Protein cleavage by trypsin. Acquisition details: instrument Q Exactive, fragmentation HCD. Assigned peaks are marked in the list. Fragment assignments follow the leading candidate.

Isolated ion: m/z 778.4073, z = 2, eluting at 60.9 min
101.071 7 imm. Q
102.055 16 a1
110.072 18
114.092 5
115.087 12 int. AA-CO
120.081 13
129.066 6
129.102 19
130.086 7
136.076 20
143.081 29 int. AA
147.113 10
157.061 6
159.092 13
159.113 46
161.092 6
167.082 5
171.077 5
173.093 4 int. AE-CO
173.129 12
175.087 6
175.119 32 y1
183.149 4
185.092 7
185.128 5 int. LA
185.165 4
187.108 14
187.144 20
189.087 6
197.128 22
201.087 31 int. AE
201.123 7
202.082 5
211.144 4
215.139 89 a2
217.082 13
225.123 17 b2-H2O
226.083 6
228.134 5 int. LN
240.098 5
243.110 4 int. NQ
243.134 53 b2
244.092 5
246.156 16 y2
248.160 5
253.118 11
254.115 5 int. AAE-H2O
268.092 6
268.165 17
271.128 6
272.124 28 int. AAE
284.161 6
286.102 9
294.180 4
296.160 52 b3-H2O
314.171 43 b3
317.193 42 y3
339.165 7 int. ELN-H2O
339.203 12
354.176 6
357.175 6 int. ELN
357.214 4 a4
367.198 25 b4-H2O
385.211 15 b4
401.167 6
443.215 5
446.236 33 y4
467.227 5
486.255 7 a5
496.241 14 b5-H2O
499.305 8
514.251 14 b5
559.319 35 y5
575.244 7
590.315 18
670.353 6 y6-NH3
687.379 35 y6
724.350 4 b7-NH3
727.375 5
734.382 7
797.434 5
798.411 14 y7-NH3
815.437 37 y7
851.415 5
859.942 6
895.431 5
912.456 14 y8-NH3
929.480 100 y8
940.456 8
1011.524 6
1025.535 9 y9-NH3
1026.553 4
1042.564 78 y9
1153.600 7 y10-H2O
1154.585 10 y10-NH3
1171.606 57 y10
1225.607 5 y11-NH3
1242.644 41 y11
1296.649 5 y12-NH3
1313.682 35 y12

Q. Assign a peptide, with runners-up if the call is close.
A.
1) ELAAELNQQLEAAR	high, 99%

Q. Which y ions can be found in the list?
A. y1, y2, y3, y4, y5, y6, y7, y8, y9, y10, y11 and y12.